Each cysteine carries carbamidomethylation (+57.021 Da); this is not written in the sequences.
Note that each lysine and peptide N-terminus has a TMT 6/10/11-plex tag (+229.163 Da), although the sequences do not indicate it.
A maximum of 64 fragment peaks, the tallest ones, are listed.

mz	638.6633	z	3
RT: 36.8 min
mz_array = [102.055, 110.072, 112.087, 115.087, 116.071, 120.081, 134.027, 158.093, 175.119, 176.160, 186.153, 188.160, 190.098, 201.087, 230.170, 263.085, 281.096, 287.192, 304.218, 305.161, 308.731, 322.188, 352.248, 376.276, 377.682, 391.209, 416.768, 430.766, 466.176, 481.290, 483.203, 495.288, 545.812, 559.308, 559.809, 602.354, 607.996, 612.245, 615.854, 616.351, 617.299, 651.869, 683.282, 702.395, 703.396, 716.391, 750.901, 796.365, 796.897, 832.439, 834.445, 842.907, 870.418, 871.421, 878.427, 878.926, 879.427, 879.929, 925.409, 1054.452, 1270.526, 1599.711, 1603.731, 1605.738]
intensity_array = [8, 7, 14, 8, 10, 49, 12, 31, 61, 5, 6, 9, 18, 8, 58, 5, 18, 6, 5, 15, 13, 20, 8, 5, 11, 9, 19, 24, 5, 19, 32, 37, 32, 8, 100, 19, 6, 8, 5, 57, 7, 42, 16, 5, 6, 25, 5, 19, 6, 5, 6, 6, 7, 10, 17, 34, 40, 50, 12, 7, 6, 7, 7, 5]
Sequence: unidentified

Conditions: Sample organism: Mus musculus. The sample: strain: C57BL/6 background; material: tibialis anterior muscle; health: mixed: healthy and Duchenne muscular dystrophy models; time: 80 weeks of age; multiplexed genotypes: wild type, mdx, mdx52 (3 mice each); fraction: IEF fraction 29. Digested with trypsin. MS instrument: Q Exactive | fragmentation: HCD.